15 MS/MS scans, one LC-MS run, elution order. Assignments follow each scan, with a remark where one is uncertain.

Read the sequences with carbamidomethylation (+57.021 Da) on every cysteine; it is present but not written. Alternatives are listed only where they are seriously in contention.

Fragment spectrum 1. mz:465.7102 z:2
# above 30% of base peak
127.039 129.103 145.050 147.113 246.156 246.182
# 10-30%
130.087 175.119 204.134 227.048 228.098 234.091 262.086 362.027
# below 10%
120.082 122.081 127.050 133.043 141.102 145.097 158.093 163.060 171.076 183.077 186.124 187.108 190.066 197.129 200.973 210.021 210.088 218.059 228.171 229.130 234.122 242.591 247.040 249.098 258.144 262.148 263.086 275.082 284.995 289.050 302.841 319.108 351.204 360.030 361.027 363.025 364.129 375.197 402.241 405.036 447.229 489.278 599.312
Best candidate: no confident match
Neutral mass: 929.406 Da

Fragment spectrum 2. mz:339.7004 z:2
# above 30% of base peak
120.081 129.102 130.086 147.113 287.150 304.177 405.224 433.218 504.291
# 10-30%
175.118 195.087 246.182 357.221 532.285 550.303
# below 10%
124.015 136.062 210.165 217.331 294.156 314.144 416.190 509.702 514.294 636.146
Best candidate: unassigned
Neutral mass: 677.386 Da

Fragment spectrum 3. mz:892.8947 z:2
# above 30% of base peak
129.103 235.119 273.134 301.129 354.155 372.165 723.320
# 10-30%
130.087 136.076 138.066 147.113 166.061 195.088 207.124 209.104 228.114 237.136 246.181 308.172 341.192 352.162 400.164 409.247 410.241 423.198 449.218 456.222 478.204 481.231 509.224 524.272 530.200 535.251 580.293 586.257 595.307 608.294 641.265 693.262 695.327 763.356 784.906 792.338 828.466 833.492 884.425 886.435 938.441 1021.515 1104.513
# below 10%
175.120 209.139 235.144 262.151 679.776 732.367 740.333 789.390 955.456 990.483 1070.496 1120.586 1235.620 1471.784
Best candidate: no peptide assigned
Neutral mass: 1783.775 Da

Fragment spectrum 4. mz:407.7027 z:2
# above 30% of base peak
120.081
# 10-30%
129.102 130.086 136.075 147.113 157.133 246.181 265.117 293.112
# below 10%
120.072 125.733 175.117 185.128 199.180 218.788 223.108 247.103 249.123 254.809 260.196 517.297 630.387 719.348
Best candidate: no confident match
Neutral mass: 813.391 Da

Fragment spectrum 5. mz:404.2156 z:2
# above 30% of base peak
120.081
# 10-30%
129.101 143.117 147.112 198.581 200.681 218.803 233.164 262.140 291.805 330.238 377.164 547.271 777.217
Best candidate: LFGLDDK
Match probability: 85%
Precursor error: -1.0 ppm | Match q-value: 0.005 | Neutral mass: 806.417 Da
Fragment annotation:
  120.081 immonium F
  129.101 y1-18
  147.112 y1
  233.164 a2
  262.140 y2
  377.164 y3
  547.271 y5

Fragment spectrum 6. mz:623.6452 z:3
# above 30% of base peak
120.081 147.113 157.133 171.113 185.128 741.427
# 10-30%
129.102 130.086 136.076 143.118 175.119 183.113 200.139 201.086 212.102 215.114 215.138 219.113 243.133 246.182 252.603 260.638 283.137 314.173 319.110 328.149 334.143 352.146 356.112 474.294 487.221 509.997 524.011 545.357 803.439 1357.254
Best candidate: unknown
Neutral mass: 1867.914 Da

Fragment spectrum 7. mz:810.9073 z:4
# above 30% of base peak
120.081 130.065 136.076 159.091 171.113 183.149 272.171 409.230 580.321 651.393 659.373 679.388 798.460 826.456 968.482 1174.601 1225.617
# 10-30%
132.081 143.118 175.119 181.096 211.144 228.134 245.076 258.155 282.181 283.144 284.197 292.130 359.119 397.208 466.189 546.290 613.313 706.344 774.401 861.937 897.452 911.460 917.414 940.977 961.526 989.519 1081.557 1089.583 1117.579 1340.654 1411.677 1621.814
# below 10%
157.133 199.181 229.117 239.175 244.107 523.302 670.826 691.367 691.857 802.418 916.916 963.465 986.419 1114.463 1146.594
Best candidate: no confident match
Neutral mass: 3239.600 Da

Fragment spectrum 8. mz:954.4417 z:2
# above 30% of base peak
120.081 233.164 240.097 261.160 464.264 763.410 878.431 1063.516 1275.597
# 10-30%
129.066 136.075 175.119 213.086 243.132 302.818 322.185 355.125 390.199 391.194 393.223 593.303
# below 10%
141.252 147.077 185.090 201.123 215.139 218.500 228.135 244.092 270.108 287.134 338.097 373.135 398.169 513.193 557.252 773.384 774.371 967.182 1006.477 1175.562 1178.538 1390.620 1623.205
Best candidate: none found
Neutral mass: 1906.869 Da

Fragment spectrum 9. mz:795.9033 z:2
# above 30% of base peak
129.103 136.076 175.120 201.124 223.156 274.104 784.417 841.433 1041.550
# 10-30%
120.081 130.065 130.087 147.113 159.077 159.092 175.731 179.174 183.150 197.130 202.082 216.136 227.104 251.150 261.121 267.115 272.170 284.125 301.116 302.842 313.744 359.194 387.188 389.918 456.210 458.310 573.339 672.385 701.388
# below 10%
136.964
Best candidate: no confident match
Neutral mass: 1589.792 Da

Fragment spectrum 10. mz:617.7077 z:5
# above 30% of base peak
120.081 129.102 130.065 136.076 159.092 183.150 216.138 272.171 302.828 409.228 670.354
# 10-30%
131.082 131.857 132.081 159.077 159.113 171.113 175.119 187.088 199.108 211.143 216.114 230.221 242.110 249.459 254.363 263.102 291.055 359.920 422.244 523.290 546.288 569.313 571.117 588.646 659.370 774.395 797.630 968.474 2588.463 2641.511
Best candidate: not identified
Neutral mass: 3083.502 Da

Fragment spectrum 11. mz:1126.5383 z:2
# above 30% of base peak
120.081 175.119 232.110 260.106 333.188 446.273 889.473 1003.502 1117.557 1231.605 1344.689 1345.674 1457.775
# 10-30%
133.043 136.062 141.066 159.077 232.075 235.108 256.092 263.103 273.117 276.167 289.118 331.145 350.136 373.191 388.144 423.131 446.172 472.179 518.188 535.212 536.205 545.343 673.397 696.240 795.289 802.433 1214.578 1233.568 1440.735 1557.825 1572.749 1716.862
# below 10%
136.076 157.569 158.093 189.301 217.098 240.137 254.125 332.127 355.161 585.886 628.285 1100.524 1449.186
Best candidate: no peptide assigned
Neutral mass: 2251.062 Da

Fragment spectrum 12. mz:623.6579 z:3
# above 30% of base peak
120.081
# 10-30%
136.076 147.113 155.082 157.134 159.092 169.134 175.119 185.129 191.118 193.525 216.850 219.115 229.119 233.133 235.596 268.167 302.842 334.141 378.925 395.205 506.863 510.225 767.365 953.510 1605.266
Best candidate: no confident match
Neutral mass: 1867.952 Da

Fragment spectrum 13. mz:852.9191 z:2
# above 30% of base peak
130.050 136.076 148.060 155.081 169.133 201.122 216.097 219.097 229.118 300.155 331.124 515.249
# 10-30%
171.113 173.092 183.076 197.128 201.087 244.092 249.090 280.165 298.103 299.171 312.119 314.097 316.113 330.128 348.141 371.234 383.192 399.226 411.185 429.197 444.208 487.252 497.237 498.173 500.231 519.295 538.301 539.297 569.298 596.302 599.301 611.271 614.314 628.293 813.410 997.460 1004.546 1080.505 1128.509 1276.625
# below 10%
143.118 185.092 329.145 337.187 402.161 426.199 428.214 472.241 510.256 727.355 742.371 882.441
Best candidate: no confident match
Neutral mass: 1703.824 Da

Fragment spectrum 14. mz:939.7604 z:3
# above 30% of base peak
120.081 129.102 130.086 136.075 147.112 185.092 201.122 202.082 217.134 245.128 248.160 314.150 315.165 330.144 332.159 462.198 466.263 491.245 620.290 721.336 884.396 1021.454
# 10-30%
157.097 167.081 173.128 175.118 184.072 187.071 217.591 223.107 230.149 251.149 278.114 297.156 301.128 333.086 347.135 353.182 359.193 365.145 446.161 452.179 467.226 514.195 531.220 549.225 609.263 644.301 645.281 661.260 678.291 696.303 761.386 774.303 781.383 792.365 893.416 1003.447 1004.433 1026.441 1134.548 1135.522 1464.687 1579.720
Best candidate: no peptide assigned
Neutral mass: 2816.259 Da

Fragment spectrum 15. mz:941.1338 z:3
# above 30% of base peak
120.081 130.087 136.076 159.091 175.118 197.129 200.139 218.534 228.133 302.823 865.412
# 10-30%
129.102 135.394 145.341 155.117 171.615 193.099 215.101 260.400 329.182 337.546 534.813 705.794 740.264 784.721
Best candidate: not identified
Neutral mass: 2820.380 Da

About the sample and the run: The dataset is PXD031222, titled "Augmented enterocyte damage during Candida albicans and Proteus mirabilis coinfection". Organisms in this study: Candida albicans and Proteus mirabilis HI4320. Sample details: strain: HI4320; medium: KBM cell culture medium; treatment: none (unconditioned medium); time: 5 h. Enzyme: trypsin. What were the spectra measured on? Q Exactive HF.